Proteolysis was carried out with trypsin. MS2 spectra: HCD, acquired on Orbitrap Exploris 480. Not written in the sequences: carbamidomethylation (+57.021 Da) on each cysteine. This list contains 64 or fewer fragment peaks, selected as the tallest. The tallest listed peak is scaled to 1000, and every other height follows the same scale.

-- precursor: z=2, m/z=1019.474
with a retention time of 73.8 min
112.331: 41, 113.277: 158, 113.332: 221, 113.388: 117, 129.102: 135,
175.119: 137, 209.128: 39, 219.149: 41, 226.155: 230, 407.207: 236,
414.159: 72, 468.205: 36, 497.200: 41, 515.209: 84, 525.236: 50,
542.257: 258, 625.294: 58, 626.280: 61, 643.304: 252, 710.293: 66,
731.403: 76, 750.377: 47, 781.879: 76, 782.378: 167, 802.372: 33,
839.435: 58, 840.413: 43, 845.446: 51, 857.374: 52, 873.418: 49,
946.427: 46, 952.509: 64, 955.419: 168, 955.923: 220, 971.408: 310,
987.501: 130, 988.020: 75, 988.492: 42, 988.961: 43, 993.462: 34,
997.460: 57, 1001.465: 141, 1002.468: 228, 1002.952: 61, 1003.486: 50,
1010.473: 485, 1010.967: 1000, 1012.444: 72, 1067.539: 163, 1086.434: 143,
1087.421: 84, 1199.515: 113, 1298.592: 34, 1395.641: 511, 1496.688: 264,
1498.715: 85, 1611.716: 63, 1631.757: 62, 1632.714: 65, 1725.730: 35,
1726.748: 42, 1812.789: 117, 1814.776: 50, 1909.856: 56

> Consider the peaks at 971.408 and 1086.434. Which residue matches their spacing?
They sit 115.026 apart, and that matches aspartate (D) (residue mass 115.027).

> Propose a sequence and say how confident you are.
  KPSNDTPVLDNFGMDMTR (near certain, 99%)

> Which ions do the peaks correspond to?
y1	175.12
b2-NH3	209.13
b2	226.16
y3	407.21
internal PSND	414.16
internal PSNDT	515.21
b5-NH3	525.24
b5	542.26
b6-H2O	625.29
b6-NH3	626.28
b6	643.30
y6	710.29
y17-H2O(2+)	946.43
b9	952.51
y17(2+)	955.42
y17(2+) iso1	955.92
y8	971.41
precursor-H2O(2+)	1010.47
precursor-NH3(2+)	1010.97
b10	1067.54
y9	1086.43
y10	1199.52
y11	1298.59
y12	1395.64
y13	1496.69
y14	1611.72
y16	1812.79
y17	1909.86

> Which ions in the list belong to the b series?
b2, b5, b6, b9 and b10.